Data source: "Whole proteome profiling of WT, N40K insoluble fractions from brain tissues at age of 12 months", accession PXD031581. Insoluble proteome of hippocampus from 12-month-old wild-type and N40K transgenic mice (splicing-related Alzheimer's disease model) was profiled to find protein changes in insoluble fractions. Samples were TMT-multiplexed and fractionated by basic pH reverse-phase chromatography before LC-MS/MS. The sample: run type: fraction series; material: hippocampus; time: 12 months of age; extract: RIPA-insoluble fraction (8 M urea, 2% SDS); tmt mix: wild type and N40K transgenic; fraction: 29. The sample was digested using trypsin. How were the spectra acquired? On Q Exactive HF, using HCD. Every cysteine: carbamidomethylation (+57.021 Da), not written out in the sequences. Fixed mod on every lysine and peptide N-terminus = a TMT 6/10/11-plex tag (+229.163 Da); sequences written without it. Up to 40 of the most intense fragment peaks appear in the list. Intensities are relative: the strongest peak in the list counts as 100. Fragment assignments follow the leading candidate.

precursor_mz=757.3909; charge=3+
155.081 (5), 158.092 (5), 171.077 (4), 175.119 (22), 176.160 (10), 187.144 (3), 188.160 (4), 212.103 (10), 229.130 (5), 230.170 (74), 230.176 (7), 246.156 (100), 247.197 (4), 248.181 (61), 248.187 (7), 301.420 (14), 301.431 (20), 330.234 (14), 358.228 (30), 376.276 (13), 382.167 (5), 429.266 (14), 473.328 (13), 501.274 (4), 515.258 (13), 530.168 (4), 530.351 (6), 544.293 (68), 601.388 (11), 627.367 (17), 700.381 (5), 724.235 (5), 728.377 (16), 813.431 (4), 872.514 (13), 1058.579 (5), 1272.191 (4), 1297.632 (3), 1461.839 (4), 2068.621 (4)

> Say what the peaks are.
PG internal (155.081); y1-17 (158.092); y1 (175.119); PN internal (212.103); y2-17 (229.130); cleaved tag (230.170); y2 (246.156); a1 (330.234); b1 (358.228); b2 (429.266); y5 (515.258); b3 (544.293); DKPG internal (627.367); a5 (700.381); b5 (728.377); y6 (872.514); y8 (1058.579)

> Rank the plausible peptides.
  QADPSPNCLADKPGDAR | 99%

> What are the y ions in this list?
y1, y2, y5, y6 and y8.